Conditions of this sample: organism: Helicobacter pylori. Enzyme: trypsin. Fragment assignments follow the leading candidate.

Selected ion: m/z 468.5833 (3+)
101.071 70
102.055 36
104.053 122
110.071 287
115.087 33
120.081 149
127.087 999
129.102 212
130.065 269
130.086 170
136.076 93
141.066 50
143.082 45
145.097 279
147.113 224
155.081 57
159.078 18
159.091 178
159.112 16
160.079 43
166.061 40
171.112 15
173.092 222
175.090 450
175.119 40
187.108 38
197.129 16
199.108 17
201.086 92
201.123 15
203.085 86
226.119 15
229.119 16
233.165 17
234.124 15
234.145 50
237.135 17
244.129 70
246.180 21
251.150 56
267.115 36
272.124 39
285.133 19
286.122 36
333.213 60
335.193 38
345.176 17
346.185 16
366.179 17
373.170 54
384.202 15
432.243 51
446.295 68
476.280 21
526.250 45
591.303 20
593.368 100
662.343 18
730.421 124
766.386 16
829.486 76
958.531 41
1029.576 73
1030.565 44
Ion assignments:
  175.090 a2
  110.071 H immonium
  147.113 y1
  129.102 y1-H2O
  130.086 y1-NH3
  120.081 F immonium
  730.421 y6
  104.053 M immonium
  593.368 y5
  203.085 b2
  829.486 y7
  1029.576 y9
  244.129 internal TAA
  446.295 y4
  333.213 y3
  373.170 internal TAAE
  958.531 y8
  272.124 internal AAE
  102.055 E immonium
  286.122 b3-H2O
  246.180 y2
  366.179 internal EVH
  384.202 internal VHF
  226.119 internal TAA-H2O
Shortlist: {"AMTAAEVHFLSVK": "confident, 99%"}
Chemical formula: C63H102N16O18S
Error: +0.1 ppm
Bonds covered: 10 of 12
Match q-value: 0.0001
Residues whose order the peaks leave open: A1-M2, T3-A4